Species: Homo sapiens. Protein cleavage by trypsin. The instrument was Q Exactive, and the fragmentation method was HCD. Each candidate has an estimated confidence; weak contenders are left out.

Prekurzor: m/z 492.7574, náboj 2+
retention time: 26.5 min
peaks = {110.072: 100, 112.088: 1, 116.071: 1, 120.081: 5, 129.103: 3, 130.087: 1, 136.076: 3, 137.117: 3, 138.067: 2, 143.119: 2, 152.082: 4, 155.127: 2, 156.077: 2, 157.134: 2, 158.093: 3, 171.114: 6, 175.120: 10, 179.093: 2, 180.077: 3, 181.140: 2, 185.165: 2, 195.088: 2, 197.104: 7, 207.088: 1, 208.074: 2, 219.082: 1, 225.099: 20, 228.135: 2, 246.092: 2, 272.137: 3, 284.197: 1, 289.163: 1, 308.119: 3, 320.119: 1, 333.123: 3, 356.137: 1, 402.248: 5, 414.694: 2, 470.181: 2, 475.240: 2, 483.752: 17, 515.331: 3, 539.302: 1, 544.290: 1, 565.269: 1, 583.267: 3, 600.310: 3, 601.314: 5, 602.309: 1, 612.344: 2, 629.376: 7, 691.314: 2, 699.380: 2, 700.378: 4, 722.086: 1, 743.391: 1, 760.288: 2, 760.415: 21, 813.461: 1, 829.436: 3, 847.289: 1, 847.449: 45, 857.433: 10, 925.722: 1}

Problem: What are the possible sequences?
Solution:
  HSMNILNR	very high

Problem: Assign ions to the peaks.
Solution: 175.120 [y1], 289.163 [y2], 402.248 [y3], 515.331 [y4], 629.376 [y5], 760.415 [y6], 847.449 [y7], 225.099 [b2], 356.137 [b3], 470.181 [b4], 583.267 [b5], 158.093 [y1-NH3], 272.137 [y2-NH3], 612.344 [y5-NH3], 743.391 [y6-NH3], 829.436 [y7-H2O], 207.088 [b2-H2O], 197.104 [a2], 483.752 [prec-H2O(2+)], 219.082 [SM internal], 228.135 [NI internal], 246.092 [MN internal], 333.123 [SMN internal], 110.072 [imm. H], 112.088 [imm. R-NH3]

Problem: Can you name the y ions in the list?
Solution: y1, y2, y3, y4, y5, y6 and y7.